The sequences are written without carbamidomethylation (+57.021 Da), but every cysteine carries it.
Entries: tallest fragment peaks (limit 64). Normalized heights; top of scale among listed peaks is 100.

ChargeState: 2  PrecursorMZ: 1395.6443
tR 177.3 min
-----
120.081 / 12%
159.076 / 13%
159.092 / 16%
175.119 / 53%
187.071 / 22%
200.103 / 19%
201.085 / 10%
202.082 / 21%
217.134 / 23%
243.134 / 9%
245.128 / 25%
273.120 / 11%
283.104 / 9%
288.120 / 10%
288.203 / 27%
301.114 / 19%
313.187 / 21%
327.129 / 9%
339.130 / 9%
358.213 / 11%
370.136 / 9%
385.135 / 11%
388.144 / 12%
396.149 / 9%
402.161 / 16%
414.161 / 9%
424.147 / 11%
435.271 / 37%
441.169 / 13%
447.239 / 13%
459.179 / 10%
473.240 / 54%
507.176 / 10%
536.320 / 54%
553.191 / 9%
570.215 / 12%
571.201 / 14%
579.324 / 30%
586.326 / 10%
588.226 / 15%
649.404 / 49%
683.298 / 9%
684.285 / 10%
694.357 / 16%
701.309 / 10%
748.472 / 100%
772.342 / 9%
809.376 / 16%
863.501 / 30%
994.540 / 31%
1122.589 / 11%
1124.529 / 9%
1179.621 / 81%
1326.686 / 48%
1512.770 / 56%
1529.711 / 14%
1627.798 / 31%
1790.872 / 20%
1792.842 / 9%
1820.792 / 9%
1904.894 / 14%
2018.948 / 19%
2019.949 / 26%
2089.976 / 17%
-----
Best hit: GENSAELANNYDWFGQMDVLTFLR 0.99
Molecular formula: C124H180N32O40S | Explained intensity: 73% | Bonds covered: 22 of 23 | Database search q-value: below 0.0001 | From protein: Tyrosine--tRNA ligase (tyrS, B4EWL6) | Protein's organism: Proteus mirabilis | Residues whose order the peaks leave open: G1-E2
Peak assignments: 120.08 [Imm-F], 159.08 [a2], 159.09 [Imm-W], 175.12 [y1], 187.07 [b2], 202.08 [int(NS)], 243.13 [int(EL)], 273.12 [a3], 283.10 [b3-H2O], 288.12 [int(SAE)], 288.20 [y2], 301.11 [b3], 370.14 [b4-H2O], 388.14 [b4], 402.16 [int(ENSA)], 435.27 [y3], 441.17 [b5-H2O], 459.18 [b5], 536.32 [y4], 570.22 [b6-H2O], 571.20 [b6-NH3], 588.23 [b6], 649.40 [y5], 683.30 [b7-H2O], 684.29 [b7-NH3], 701.31 [b7], 748.47 [y6], 772.34 [b8], 863.50 [y7], 994.54 [y8], 1122.59 [y9], 1179.62 [y10], 1326.69 [y11], 1512.77 [y12], 1627.80 [y13], 1790.87 [y14], 1904.89 [y15], 2018.95 [y16], 2019.95 [y16+i], 2089.98 [y17]

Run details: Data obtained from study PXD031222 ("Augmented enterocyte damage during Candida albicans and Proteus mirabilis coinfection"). The study's record names Candida albicans and Proteus mirabilis HI4320. Experimental condition: strain: HI4320; medium: KBM cell culture medium; treatment: none (unconditioned medium); time: 5 h. The enzyme used for digestion was trypsin. MS instrument: Q Exactive HF.